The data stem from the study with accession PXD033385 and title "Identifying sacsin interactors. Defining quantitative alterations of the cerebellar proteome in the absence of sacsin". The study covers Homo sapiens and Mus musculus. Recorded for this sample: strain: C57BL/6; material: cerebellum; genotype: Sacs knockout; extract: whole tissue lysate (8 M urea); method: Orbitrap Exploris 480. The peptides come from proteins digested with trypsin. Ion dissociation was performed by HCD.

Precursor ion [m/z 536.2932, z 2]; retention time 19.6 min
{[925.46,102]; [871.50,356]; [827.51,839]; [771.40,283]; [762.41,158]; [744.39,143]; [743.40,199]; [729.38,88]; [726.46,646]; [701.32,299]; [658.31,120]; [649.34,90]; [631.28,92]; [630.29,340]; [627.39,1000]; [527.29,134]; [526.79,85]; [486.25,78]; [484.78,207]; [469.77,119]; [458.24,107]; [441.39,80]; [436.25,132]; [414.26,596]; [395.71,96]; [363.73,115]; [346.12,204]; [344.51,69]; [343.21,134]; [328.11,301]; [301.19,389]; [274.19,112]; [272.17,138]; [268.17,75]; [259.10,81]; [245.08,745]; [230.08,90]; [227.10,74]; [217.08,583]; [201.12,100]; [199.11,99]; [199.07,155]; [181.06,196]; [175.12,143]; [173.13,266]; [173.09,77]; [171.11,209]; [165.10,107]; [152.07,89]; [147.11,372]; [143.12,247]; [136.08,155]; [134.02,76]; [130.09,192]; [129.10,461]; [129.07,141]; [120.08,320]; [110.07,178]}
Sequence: DETVGRLPGK, 99%
Mods: none | Elemental formula: C45H78N14O16 | Monoisotopic mass: 1070.5720 Da | Mass error: -0.2 ppm | Share of listed intensity explained: 60% | Bonds covered: 6 of 9 | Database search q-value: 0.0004 | Neutral mass: 1070.572 Da
Peak annotations:
627.39 y6
827.51 y8
245.08 b2
726.46 y7
414.26 y8++
217.08 a2
129.10 y1-H2O
301.19 y3
147.11 y1
328.11 b3-H2O
771.40 b7
173.13 int TV-CO
346.12 b3
743.40 a7
130.09 y1-NH3
527.29 parent-H2O++
658.31 b6
469.77 y9-H2O++
363.73 y7++
925.46 b9
201.12 int TV
268.17 int LPG